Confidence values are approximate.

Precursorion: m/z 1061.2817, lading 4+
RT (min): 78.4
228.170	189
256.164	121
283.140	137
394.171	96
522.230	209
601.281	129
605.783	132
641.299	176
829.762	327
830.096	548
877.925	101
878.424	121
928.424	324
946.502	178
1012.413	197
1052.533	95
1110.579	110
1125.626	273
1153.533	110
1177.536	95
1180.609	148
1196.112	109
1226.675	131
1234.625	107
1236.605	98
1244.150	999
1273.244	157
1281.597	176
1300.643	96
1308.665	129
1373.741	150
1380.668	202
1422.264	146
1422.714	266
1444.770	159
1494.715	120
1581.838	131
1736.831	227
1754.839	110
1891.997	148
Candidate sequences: {"EPGQQYSRPQGAVGGLEPGNAQQPNVHAFTPLQLQELER isolated at M+1": "weak, 45%", "EPGQQYSRPQGAVGGLEPGNAQQ(deam)PNVHAFTPLQLQELER": "very weak, 5%", "EPGQQYSRPQGAVGGLEPGNAQ(deam)QPNVHAFTPLQLQELER": "very weak, 5%"}
Observed mass: 4241.098 Da (M+1 peak)
Annotation, assuming the first: 283.140 -> internal PGQ | 394.171 -> b4-H2O | 522.230 -> b5-H2O | 605.783 -> b11-H2O(2+) | 641.299 -> b12-H2O(2+) | 829.762 -> y22(3+) | 830.096 -> y22(3+) 13C | 877.925 -> b17(2+) | 878.424 -> b17(2+) 13C | 928.424 -> b8-H2O | 946.502 -> y16(2+) | 1125.626 -> y9 | 1153.533 -> b10-H2O | 1226.675 -> y10 | 1234.625 -> y34(3+) | 1244.150 -> y22(2+) | 1281.597 -> b12-H2O | 1308.665 -> y23(2+) | 1373.741 -> y11 | 1380.668 -> b13-H2O | 1444.770 -> y12 | 1494.715 -> b15-H2O | 1581.838 -> y13 | 1736.831 -> b17-H2O | 1754.839 -> b17 | 1891.997 -> y16

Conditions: The sample was taken from Homo sapiens. Proteins were cut into peptides with trypsin. The method of fragmentation was HCD.